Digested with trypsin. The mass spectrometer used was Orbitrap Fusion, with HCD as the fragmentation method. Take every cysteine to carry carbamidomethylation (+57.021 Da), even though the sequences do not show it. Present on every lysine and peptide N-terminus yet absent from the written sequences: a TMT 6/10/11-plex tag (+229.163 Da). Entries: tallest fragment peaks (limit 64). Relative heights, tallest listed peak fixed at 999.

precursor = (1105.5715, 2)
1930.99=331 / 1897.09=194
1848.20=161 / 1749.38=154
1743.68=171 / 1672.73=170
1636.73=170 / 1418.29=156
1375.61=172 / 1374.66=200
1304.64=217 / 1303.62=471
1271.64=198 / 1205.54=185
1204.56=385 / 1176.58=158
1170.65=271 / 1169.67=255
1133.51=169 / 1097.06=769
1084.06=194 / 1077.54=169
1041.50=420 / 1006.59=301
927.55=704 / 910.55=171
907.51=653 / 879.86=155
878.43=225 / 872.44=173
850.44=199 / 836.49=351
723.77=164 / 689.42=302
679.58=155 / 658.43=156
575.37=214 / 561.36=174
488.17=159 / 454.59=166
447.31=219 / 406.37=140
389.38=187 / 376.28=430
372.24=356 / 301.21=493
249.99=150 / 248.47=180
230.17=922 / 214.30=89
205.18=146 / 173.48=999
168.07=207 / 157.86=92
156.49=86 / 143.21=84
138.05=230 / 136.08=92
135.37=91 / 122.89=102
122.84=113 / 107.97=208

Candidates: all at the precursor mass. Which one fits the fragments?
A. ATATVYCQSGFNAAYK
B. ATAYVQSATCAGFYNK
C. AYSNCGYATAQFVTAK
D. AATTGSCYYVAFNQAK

Pick D, AATTGSCYYVAFNQAK. b and y ions that find a matching peak: 3 for A, 2 for B, 3 for C and 15 for D.

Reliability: high
Interpreted peaks:
* 376.28 = y1
* 447.31 = y2
* 575.37 = y3
* 689.42 = y4
* 836.49 = y5
* 907.51 = y6
* 1006.59 = y7
* 1169.67 = y8
* 301.21 = b1
* 372.24 = b2
* 878.43 = b7
* 1041.50 = b8
* 1204.56 = b9
* 1303.62 = b10
* 1374.66 = b11
* 1097.06 = parent-NH3 2+
* 136.08 = Y immonium
* 230.17 = whole tag